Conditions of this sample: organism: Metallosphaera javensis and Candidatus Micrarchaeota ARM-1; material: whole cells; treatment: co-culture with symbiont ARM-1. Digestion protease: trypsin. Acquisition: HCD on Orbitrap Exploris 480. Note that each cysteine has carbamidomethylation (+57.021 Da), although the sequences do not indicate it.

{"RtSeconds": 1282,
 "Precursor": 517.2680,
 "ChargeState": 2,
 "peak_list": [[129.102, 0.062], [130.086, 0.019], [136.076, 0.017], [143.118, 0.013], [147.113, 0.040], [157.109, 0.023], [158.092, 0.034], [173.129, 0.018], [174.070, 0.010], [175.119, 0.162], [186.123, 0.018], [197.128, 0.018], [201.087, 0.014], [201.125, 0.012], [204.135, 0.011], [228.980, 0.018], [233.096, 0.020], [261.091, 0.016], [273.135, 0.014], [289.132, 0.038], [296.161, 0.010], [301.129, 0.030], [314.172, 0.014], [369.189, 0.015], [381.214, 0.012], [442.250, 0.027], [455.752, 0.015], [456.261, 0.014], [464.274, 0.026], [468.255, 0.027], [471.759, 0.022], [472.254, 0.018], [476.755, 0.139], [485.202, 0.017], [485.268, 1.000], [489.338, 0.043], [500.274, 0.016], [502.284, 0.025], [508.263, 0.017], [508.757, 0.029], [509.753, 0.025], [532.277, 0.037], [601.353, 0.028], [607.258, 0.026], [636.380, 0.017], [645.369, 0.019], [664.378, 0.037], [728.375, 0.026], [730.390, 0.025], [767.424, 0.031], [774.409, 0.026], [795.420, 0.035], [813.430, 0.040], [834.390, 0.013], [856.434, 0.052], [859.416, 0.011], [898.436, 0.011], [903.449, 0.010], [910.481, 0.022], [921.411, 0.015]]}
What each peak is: 157.11 is y(1)-H2O; 158.09 is y(1)-NH3; 175.12 is y(1); 289.13 is y(2)-NH3; 369.19 is b(3)-CH4SO; 468.26 is b(4)-CH4SO; 485.27 is precursor-CH4SO++; 502.28 is y(4); 508.26 is precursor-H2O++; 508.76 is precursor-NH3++; 601.35 is y(5); 664.38 is b(6)-CH4SO; 728.38 is b(6); 730.39 is y(6); 795.42 is b(7)-CH4SO; 813.43 is y(7)-CH4SO; 859.42 is b(7)
Best candidate: RM(+15.99)EVPVMR - 0.99
Modified residues: oxidation on M2; Theoretical neutral mass: 1032.5209 Da; Order not fixed by the main ion series: R1-M2, P5-V6